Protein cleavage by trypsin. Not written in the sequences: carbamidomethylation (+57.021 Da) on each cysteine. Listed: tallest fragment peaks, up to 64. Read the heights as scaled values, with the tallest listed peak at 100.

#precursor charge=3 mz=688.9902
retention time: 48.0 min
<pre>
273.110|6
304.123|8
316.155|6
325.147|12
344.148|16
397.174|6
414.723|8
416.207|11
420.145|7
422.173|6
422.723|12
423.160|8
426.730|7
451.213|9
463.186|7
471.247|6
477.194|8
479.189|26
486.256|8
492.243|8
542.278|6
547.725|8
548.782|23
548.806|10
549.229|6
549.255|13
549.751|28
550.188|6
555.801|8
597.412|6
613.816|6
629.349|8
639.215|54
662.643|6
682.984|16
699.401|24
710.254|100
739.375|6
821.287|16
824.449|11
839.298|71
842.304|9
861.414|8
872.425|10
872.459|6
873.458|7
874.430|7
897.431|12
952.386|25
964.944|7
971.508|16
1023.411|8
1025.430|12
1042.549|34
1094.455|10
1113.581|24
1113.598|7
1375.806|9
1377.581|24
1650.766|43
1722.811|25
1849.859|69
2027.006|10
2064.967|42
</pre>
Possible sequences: {"TNGAATDKLVAALEACGCDK": 0.99}
Formula: C83H141N25O32S2
Precursor mass error: -6.2 ppm
Bond coverage: 12 of 19
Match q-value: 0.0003
Observed mass: 2063.949 Da
Residues whose order the peaks leave open: T1-N2, G3-A4, T6-L9, C18-K20
Fragment annotation:
- y(3), 422.173
- y(4), 479.189
- y(5), 639.215
- y(6), 710.254
- y(7), 839.298
- y(7)²⁺, 420.145
- y(8), 952.386
- y(9), 1023.411
- y(10), 1094.455
- y(10)²⁺, 547.725
- y(15), 1650.766
- y(16)²⁺, 861.414
- y(18), 1849.859
- b(4), 344.148
- b(9), 872.459
- b(10), 971.508
- b(10)²⁺, 486.256
- b(11), 1042.549
- b(12), 1113.598
- y(7)-H2O, 821.287
- b(5)-H2O, 397.174
- b(12)-NH3²⁺, 548.782
- prec-H2O³⁺, 682.984
- prec, 2064.967
- b(9) iso1, 873.458